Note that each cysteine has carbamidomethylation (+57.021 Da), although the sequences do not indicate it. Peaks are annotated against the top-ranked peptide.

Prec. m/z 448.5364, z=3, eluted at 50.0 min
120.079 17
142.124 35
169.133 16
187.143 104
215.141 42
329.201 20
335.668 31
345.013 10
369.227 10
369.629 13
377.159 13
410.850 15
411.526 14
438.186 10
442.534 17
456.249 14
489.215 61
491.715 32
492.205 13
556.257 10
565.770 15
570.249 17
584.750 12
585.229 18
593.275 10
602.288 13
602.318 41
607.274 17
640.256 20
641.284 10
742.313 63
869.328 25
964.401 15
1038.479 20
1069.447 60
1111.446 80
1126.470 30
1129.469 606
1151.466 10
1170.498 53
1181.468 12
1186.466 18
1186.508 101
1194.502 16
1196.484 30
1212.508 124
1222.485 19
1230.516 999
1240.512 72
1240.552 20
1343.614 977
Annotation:
m/z 329.201: y3+
m/z 489.215: y4+
m/z 602.318: y5+
m/z 869.328: y7+
m/z 491.715: y8++
m/z 1129.469: y9+
m/z 1230.516: y10+
m/z 410.850: y10+++
m/z 215.141: b2+
m/z 742.313: b6+
m/z 369.629: y6-NH3++
m/z 964.401: y8-H2O+
m/z 1111.446: y9-H2O+
m/z 1212.508: y10-H2O+
m/z 1151.466: b10-H2O+
m/z 187.143: a2+
m/z 442.534: precursor-H2O+++
m/z 1343.614: precursor+
m/z 120.079: F immonium
ID: LTFINDLCGPR plus a calcium ion in place of two protons (+37.947 Da), site not determined (medium, 80%); else something else (very low, 20%)

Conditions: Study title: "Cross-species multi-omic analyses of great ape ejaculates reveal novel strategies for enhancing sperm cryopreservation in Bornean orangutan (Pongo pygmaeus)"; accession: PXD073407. Organisms in this study: Pan troglodytes and Pongo pygmaeus. Conditions of this sample: material: seminal plasma. The proteins were cleaved with trypsin. The instrument used was Orbitrap Fusion.